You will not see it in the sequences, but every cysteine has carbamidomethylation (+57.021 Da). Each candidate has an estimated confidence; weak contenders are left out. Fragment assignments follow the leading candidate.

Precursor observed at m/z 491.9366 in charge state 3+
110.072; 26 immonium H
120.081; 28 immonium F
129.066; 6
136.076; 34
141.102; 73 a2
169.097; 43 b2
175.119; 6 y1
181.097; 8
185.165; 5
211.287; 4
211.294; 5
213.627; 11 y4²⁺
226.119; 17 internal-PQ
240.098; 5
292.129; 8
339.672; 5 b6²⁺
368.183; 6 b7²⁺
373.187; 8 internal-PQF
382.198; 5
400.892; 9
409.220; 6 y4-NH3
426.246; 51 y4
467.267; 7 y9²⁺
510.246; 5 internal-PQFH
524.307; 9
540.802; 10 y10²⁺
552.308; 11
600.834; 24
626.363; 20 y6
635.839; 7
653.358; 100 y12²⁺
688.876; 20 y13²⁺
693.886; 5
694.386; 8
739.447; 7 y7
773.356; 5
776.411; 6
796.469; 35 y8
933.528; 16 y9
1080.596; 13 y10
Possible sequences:
1. PAPQFHGLTVPGPR, probability 99%
Mods: none | Elemental formula: C68H104N20O17 | Calculated monoisotopic mass: 1472.7888 Da | Mass error: -0.6 ppm | Share of listed intensity explained: 76% | Backbone bonds with an ion: 9 of 13 | Organism: Homo sapiens

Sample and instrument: Sample origin: Homo sapiens. Recorded for this sample: strain: U2OS; material: cells; method: Q Exactive HF; fraction: F6. Proteolysis: trypsin. The experiment used HCD for fragmentation.